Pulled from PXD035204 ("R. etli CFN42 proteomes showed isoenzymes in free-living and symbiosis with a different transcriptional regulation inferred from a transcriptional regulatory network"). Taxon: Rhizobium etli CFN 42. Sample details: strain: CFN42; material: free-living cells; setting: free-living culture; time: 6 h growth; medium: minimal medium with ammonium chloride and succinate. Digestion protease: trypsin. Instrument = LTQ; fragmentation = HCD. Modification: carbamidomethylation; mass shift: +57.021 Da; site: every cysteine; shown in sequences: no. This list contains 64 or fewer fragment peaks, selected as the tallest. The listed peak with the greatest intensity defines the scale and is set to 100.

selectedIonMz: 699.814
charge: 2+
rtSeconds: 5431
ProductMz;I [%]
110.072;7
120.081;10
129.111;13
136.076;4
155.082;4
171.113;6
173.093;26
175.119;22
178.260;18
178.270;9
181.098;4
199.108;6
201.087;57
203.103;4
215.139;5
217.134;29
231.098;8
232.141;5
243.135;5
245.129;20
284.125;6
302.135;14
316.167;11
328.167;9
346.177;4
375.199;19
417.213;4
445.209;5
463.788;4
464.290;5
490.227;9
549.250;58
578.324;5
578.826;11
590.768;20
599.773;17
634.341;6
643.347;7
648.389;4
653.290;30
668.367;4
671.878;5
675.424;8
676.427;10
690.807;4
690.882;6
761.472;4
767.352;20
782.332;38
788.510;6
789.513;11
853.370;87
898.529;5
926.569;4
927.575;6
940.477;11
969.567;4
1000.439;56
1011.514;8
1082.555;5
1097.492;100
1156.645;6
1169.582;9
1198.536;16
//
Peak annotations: y1 (175.12) | y3 (375.20) | y4 (490.23) | y5 (653.29) | y6 (782.33) | y7 (853.37) | y8 (1000.44) | y9 (1097.49) | y9^2+ (549.25) | y10 (1198.54) | y10^2+ (599.77) | b2 (201.09) | b3 (302.14) | y10-18^2+ (590.77) | b3-18 (284.13) | a2 (173.09) | prec-18^2+ (690.81) | int(TP-28) (171.11) | int(TP-18) (181.10) | int(TP) (199.11) | int(ET-28) (203.10) | int(PF-28) (217.13) | int(ET) (231.10) | int(PF) (245.13) | int(PFA) (316.17) | int(TPF-18) (328.17) | int(TPF) (346.18) | int(TPFA) (417.21) | int(PFAE) (445.21) | imm. F (120.08) | imm. Y (136.08)
Plausible peptides:
#1 AETPFAEYDAER: 99%
Mods: none
Elemental formula: C61H87N15O23
Cleavages seen: 9 of 11
Taxon: Rhizobium etli
Observed mass: 1397.613 Da
Stretches of unproven order: A1-E2, A10-E11